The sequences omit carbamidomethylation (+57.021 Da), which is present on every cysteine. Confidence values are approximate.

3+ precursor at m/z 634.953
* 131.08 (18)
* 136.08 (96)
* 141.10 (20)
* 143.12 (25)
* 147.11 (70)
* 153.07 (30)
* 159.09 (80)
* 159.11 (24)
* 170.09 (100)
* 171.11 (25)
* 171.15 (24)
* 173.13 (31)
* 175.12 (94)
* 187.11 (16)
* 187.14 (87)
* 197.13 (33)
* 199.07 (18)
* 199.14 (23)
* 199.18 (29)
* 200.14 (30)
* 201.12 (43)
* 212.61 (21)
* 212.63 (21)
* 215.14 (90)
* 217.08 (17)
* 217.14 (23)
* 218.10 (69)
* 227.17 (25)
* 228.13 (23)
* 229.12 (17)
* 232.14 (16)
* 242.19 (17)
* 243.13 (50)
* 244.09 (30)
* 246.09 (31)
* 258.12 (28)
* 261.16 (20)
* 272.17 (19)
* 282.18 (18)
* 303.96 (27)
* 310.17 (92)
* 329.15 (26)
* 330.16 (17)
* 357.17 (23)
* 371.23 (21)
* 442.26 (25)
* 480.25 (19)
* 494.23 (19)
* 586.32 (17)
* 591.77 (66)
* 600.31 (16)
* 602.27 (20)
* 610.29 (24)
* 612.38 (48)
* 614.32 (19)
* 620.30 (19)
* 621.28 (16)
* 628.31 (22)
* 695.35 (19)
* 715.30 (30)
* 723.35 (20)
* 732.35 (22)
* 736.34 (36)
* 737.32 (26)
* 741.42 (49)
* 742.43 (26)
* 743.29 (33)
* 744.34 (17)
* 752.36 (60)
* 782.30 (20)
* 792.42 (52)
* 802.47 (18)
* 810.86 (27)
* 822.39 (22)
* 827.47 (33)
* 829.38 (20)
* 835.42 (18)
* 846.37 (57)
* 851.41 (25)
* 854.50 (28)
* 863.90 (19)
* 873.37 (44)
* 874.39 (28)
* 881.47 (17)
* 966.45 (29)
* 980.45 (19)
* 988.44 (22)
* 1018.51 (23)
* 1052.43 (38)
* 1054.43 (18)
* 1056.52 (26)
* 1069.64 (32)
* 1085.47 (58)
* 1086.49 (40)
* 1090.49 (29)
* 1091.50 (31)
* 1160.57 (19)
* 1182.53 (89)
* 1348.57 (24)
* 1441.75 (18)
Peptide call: NMWAAFPPDVGGNVDYK plus a sodium ion in place of a proton (+21.982 Da), site not determined
Estimated confidence: 90%
What each peak is: 136.08: immonium Y; 147.11: y1; 159.09: immonium W; 218.10: a2; 246.09: b2; 310.17: y2; 591.77: y11^2; 620.30: y5-H2O; 621.28: y5-NH3; 695.35: y6; 736.34: y14^2; 752.36: y7; 829.38: y15^2; 851.41: y8; 988.44: y9; 1052.43: b9; 1085.47: y10; 1182.53: y11

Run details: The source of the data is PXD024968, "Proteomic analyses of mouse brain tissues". The origin of the sample is Mus musculus. Enzyme used for proteolysis: trypsin. MS instrument: Q Exactive HF | fragmentation: HCD.